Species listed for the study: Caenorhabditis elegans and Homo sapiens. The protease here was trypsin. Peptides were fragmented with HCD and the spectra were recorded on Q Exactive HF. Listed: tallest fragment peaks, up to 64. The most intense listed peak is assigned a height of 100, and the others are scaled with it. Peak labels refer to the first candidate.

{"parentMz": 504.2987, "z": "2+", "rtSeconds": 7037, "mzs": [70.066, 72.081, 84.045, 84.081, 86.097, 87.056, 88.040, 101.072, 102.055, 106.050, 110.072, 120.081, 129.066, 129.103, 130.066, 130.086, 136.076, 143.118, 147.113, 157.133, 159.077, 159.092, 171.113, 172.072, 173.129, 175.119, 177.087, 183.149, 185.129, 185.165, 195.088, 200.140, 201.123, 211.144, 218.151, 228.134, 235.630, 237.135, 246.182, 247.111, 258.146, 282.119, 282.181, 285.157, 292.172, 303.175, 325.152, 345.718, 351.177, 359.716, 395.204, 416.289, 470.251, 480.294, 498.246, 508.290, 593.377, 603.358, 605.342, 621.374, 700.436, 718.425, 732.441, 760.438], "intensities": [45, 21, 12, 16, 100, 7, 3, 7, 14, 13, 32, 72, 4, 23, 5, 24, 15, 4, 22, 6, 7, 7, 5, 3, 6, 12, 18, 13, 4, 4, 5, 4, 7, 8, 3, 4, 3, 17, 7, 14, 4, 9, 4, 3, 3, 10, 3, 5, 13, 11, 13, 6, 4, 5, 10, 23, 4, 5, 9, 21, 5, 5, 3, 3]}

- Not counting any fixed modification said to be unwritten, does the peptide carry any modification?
  None to report.

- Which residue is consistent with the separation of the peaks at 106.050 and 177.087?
  Between the peaks lies a gap of 71.037, matching alanine (A), for which the residue mass is 71.037.

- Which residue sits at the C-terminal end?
  It is serine (S).

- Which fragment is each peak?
  y1	106.050
y2	177.087
b3	282.119
b4	395.204
b5	508.290
b6	621.374
b7	718.425
b7++	359.716
y1-H2O	88.040
y2-H2O	159.077
b6-H2O	603.358
a5	480.294
a6	593.377
internal-PIA	282.181
imm(P)	70.066
imm(L/I)	86.097
imm(H)	110.072

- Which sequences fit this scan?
  - SGHLLIPIAS (99%)

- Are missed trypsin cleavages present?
  None.

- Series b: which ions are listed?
  b3, b4, b5, b6 and b7.

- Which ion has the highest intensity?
  The peak at m/z 86.097 is the ion imm(L/I), which here means the immonium ion of leucine or isoleucine.